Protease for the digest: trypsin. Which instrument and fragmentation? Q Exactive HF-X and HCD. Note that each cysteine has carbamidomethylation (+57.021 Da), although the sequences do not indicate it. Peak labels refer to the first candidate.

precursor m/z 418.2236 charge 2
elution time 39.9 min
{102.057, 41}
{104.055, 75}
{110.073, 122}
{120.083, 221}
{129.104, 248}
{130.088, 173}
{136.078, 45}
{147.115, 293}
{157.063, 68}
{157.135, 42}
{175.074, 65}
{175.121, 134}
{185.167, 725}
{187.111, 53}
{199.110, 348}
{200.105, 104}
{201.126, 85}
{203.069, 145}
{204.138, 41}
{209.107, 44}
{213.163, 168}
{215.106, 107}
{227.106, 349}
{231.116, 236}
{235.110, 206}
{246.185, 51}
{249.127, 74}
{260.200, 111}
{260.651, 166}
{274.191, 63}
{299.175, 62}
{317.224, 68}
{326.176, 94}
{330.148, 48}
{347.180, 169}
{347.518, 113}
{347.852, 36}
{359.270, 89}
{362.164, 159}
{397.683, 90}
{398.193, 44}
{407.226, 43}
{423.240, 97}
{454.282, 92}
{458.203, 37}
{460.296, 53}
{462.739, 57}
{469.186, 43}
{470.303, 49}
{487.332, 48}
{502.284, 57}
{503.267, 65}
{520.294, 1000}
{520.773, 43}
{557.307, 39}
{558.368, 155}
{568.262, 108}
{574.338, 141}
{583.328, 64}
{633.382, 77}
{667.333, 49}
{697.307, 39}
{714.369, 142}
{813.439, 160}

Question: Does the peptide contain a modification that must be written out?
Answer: Nope.

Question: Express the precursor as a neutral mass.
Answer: (m/z − 1.00728) × 2 = 834.433 Da.

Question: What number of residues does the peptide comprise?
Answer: Peptide length = 7 residues.

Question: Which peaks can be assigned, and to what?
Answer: 175.121 [y1+ +R] | 423.240 [y3+ +TF] | 520.294 [y4+ +P] | 260.651 [y4++] | 633.382 [y5+ +I] | 203.069 [b2+ +SD] | 502.284 [y4-H2O+] | 503.267 [y4-NH3+] | 175.074 [a2+] | 326.176 [int. DIP] | 120.083 [F immonium]

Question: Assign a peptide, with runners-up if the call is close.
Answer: SDIPTFR [highly likely]

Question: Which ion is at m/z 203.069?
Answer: The signal at m/z 203.069 corresponds to b2+, namely the first 2 residues (SD), charge 1+.

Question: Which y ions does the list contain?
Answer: y1, y3, y4 and y5.